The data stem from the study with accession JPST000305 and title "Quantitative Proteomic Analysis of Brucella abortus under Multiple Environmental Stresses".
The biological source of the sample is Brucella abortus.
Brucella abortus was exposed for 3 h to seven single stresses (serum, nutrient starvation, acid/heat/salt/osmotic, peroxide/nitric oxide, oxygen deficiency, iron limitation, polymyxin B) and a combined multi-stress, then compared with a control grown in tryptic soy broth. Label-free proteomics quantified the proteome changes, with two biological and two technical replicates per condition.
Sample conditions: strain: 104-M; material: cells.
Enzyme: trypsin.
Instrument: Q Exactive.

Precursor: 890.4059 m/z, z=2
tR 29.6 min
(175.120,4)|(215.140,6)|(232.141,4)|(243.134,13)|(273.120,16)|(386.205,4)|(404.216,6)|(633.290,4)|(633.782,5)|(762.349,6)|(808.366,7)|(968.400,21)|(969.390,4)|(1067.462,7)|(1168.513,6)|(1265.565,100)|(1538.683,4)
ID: IESGQPTVC[Carbamidomethyl]SETC[Carbamidomethyl]VGR
Match confidence: 0.99
Modified residues: carbamidomethylation on C9 and carbamidomethylation on C13
Error: +2.5 ppm
Matched intensity: 86%
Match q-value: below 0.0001
Matched peaks:
| m/z | ion |
|---|---|
| 175.120 | y1+ |
| 215.140 | a2+ |
| 232.141 | y2+ |
| 243.134 | b2+ |
| 273.120 | int(SGQ) |
| 633.290 | y11++ |
| 808.366 | y7+ |
| 968.400 | y8+ |
| 1067.462 | y9+ |
| 1168.513 | y10+ |
| 1265.565 | y11+ |